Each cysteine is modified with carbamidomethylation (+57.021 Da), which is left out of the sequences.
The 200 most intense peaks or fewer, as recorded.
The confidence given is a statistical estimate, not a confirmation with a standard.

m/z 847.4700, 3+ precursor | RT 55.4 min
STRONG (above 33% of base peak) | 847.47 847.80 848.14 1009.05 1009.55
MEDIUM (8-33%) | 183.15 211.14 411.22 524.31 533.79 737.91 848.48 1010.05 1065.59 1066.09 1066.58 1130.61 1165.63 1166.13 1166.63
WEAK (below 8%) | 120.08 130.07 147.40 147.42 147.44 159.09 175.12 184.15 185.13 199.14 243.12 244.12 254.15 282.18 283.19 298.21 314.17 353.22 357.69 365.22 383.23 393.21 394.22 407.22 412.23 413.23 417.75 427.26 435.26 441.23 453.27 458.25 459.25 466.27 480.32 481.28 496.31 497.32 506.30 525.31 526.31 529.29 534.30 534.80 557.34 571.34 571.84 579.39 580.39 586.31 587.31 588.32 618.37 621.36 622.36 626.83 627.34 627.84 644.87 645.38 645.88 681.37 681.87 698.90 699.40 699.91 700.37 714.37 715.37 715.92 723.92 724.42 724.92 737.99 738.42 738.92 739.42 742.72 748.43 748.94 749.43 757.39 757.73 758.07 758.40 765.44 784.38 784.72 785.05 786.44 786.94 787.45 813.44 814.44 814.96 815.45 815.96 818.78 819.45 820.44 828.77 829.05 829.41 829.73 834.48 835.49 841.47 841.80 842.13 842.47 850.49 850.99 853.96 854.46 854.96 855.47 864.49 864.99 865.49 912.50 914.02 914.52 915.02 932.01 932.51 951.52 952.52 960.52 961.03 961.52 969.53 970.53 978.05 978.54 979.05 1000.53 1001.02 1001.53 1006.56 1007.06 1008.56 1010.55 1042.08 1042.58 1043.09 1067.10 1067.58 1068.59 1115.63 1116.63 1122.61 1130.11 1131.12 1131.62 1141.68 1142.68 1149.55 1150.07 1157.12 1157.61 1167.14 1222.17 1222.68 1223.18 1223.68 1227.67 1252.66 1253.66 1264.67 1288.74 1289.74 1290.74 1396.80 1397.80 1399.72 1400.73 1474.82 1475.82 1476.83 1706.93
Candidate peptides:
1. PLAELPGRPPIFWPGVVQGAPWR (secure, 99%)
Formula: C123H182N32O27
Monoisotopic mass: 2539.3852 Da
Mass error: +1.2 ppm
Intensity explained: 95%
Bond coverage: 20 of 22
Precursor neutral mass: 2539.388 Da
Annotated peaks: 175.12: y1, 458.25: y3, 529.29: y4, 586.31: y5, 714.37: y6, 357.69: y6++, 813.44: y7, 407.22: y7++, 912.50: y8, 969.53: y9, 1066.58: y10, 533.79: y10++, 1252.66: y11, 626.83: y11++, 1399.72: y12, 700.37: y12++, 1706.93: y15, 853.96: y15++, 932.01: y16++, 960.52: y17++, 1009.05: y18++, 1065.59: y19++, 1130.11: y20++, 1165.63: y21++, 1222.17: y22++, 211.14: b2, 282.18: b3, 411.22: b4, 524.31: b5, 621.36: b6, 834.48: b8, 417.75: b8++, 466.27: b9++, 1141.68: b11, 571.34: b11++, 1288.74: b12, 644.87: b12++, 1474.82: b13, 737.91: b13++, 786.44: b14++, 814.96: b15++, 864.49: b16++, 914.02: b17++, 978.05: b18++, 1006.56: b19++, 1042.08: b20++, 441.23: y3-NH3, 1000.53: y18-NH3++, 1157.12: y21-NH3++, 393.21: b4-H2O, 506.30: b5-H2O, 183.15: a2, 383.23: a4, 496.31: a5, 841.47: parent-H2O+++, 847.47: parent+++, 185.13: internal LA, 199.14: internal VV, 254.15: internal PGV, 314.17: internal LAE, 353.22: internal PGVV, 427.26: internal LAEL, 481.28: internal PGVVQ, 618.37: internal PGRPPI, 120.08: Imm-F, 159.09: Imm-W, 184.15: a2 isotope, 283.19: b3 isotope, 394.22: b4-H2O isotope, 412.23: b4 isotope, 413.23: b4 2nd isotope, 459.25: y3 isotope, 497.32: a5 isotope, 525.31: b5 isotope, 526.31: b5 2nd isotope, 534.30: y10++ isotope, 534.80: y10++ 2nd isotope, 571.84: b11++ isotope, 587.31: y5 isotope, 622.36: b6 isotope, 627.34: y11++ isotope, 627.84: y11++ 2nd isotope, 645.38: b12++ isotope, 645.88: b12++ 2nd isotope, 715.37: y6 isotope, 738.42: b13++ isotope, 738.92: b13++ 2nd isotope, 739.42: b13++ 3rd isotope, 786.94: b14++ isotope, 787.45: b14++ 2nd isotope, 814.44: y7 isotope, 815.45: b15++ isotope, 815.96: b15++ 2nd isotope, 835.49: b8 isotope, 841.80: parent-H2O+++ isotope, 842.13: parent-H2O+++ 2nd isotope, 842.47: parent-H2O+++ 3rd isotope, 847.80: parent+++ isotope, 848.14: parent+++ 2nd isotope, 848.48: parent+++ 3rd isotope, 854.46: y15++ isotope, 854.96: y15++ 2nd isotope, 855.47: y15++ 3rd isotope, 864.99: b16++ isotope, 865.49: b16++ 2nd isotope, 914.52: b17++ isotope, 915.02: b17++ 2nd isotope, 932.51: y16++ isotope, 961.03: y17++ isotope, 961.52: y17++ 2nd isotope, 970.53: y9 isotope, 1001.02: y18-NH3++ isotope, 1001.53: y18-NH3++ 2nd isotope, 1007.06: b19++ isotope, 1009.55: y18++ isotope, 1010.05: y18++ 2nd isotope, 1010.55: y18++ 3rd isotope, 1042.58: b20++ isotope, 1043.09: b20++ 2nd isotope, 1066.09: y19++ isotope, 1067.58: y10 isotope, 1068.59: y10 2nd isotope, 1130.61: y20++ isotope, 1131.12: y20++ 2nd isotope, 1131.62: y20++ 3rd isotope, 1142.68: b11 isotope, 1166.13: y21++ isotope, 1166.63: y21++ 2nd isotope, 1167.14: y21++ 3rd isotope, 1222.68: y22++ isotope, 1223.18: y22++ 2nd isotope, 1223.68: y22++ 3rd isotope, 1253.66: y11 isotope, 1289.74: b12 isotope, 1290.74: b12 2nd isotope, 1400.73: y12 isotope, 1475.82: b13 isotope, 1476.83: b13 2nd isotope

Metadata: Ions fragmented via HCD. No biological sample was used; the peptides were synthesised.